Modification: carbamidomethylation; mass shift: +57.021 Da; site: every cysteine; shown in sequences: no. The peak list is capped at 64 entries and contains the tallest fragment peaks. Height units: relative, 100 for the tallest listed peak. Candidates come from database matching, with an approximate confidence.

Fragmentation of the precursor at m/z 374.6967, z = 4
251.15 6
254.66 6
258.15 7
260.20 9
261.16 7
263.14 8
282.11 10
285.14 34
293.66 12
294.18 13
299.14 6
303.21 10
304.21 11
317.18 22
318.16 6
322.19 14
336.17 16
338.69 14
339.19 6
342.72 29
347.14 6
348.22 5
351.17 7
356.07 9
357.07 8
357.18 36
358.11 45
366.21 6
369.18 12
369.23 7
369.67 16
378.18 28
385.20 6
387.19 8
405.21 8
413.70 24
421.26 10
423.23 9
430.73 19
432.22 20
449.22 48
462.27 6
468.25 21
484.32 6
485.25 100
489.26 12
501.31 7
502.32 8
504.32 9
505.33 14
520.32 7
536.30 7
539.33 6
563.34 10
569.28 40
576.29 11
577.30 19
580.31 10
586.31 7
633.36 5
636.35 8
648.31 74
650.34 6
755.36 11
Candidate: EKEVLAAWHQER, confident
Formula: C66H102N20O20; Precursor mass error: -0.2 ppm; Intensity explained: 27%; Backbone bonds with an ion: 7 of 11; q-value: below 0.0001; From protein: SDR family oxidoreductase (HNV28_22645, A0A7Y4MTY9); Residues: 374-385; Species: Myxococcus xanthus; Observed mass: 1494.758 Da
Peak assignments:
- b2, 258.15
- y4(2+), 285.14
- b3-18, 369.18
- y5-17(2+), 369.67
- y5(2+), 378.18
- b3, 387.19
- y6(2+), 413.70
- y3, 432.22
- y7(2+), 449.22
- b4-18, 468.25
- y4, 569.28
- y5, 755.36

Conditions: The sample was taken from Myxococcus xanthus. Conditions of this sample: material: cells; treatment: biotin 100 µM and cephalexin 35 µg/ml; time: 4 h; medium: 1% CTT liquid medium; extract: streptavidin enrichment of biotinylated proteins, on-bead tryptic digest. Digestion of the proteins employed trypsin. Fragmentation by HCD; spectra measured on Orbitrap Exploris 480.